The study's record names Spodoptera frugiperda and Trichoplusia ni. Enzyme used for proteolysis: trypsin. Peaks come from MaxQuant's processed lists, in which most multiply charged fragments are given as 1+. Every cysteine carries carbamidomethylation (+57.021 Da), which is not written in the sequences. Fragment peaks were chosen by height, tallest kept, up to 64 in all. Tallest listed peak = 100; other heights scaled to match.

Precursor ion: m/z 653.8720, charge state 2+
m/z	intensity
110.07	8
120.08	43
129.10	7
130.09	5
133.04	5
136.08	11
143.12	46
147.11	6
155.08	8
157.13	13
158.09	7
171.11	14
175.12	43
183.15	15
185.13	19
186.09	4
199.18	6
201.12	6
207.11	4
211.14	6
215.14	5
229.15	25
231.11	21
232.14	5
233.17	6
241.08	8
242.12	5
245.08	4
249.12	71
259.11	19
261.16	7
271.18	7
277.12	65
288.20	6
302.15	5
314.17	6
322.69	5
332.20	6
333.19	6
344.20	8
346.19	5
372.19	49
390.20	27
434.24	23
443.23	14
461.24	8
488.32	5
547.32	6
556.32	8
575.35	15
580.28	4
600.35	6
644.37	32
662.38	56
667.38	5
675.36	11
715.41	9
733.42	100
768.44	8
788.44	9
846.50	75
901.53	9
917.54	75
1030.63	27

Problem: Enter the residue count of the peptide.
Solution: 12 residues long.

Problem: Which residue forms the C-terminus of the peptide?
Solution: Arginine, R.

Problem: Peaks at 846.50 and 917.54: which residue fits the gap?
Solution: A difference of 71.04 is observed; it matches alanine (A), residue mass 71.04.

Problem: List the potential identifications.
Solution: EFLALASSSLLR
Estimated probability: 99%
Other candidates: none in contention

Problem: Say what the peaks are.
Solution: 120.08 [imm F]; 157.13 [int LA-CO]; 158.09 [y1-NH3]; 175.12 [y1]; 185.13 [int LA]; 201.12 [int SL]; 233.17 [int FL-CO]; 249.12 [a2]; 259.11 [b2-H2O]; 261.16 [int FL]; 271.18 [y2-NH3]; 277.12 [b2]; 288.20 [y2]; 322.69 [y6-H2O 2+]; 332.20 [int FLA]; 372.19 [b3-H2O]; 390.20 [b3]; 443.23 [b4-H2O]; 461.24 [b4]; 488.32 [y4]; 556.32 [b5-H2O]; 575.35 [y5]; 644.37 [y6-H2O]; 662.38 [y6]; 715.41 [y7-H2O]; 733.42 [y7]; 846.50 [y8]; 917.54 [y9]; 1030.63 [y10]

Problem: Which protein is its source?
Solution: SFRICE_008954 (SFRICE_008954, A0A2H1VZQ4, Spodoptera frugiperda), residues 1056 to 1067 (shared; other genes: 2).

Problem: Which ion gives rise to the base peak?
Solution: The ion at m/z 733.42 is y7, corresponding to the last 7 residues (ASSSLLR), charge 1+.

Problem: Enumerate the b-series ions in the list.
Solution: b2, b3 and b4.